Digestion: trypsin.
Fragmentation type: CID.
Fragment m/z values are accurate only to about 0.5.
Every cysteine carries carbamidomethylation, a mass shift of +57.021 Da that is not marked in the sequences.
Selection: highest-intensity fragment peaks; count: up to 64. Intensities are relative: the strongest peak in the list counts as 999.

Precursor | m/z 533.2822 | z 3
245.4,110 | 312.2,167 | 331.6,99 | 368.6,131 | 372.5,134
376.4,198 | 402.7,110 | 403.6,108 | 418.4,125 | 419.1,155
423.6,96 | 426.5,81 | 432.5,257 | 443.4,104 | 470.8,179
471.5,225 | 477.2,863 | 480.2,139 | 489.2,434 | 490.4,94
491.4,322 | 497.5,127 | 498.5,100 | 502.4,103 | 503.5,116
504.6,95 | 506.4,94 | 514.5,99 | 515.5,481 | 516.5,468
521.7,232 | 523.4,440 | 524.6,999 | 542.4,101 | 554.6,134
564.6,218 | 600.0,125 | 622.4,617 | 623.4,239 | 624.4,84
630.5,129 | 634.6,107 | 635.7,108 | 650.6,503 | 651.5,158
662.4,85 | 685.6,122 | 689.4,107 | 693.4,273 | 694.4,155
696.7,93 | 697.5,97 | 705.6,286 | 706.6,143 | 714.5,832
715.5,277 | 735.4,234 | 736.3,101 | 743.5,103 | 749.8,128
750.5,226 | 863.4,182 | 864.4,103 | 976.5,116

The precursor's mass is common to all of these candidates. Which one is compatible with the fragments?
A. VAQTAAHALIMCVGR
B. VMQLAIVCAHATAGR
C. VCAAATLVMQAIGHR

Answer: A (VAQTAAHALIMCVGR).

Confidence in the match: 99%
Fragment annotation: 432.5 is b9++, 489.2 is b10++, 491.4 is y4, 542.4 is b6, 554.6 is b11++, 564.6 is y10++, 600.0 is y11++, 622.4 is y5, 623.4 is y5 13C, 634.6 is b12++, 650.6 is y12++, 714.5 is y13++, 735.4 is y6, 736.3 is y6 13C, 750.5 is b8, 863.4 is b9, 864.4 is b9 13C, 976.5 is b10